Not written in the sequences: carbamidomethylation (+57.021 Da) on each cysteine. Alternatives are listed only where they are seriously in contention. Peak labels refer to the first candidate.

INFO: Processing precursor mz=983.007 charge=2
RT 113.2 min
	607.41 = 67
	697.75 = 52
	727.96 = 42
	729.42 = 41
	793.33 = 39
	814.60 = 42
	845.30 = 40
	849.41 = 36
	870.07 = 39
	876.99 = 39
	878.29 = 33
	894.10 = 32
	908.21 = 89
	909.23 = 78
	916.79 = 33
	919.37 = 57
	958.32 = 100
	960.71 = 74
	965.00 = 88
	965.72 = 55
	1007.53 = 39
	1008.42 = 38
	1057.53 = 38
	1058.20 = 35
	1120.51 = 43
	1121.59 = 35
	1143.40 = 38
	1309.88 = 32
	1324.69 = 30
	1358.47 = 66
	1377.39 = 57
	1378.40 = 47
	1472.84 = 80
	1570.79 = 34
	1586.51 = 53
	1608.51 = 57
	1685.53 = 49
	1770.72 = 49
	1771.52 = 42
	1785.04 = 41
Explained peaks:
607.41 y5
793.33 y7 +SV
908.21 y8 +D
1007.53 y9 +V
1120.51 y10 +L
1377.39 y13 +GAE
1770.72 y16 +YTE
845.30 b8
958.32 b9 +L
1057.53 b10 +V
1358.47 b13 +DSV
1586.51 b15 +LD
1685.53 b16 +V
1121.59 y10 M+1
1378.40 y13 M+1
Match: GHYTEGAELVDSVLDVVR(+6.02)
Est. probability: 99%
Elemental formula: C79[13C]6H135N23O30
Monoisotopic mass: 1963.9946 Da
Bond coverage: 9 of 17
Residues whose order the peaks leave open: G1-H2, Y3-E5, G6-E8, S12-V13, L14-D15, V17-R18

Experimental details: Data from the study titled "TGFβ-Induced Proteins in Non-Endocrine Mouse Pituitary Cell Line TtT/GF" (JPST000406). The sample derives from Mus musculus. Sample conditions: strain: TtT/GF; material: cultured cells; silac mix: vehicle (light) and SB431542 TGFβ receptor I inhibitor (heavy); fraction: fraction 3. Digest: trypsin. Instrument: LTQ Orbitrap. The fragment scans are low resolution (about ±0.5 m/z).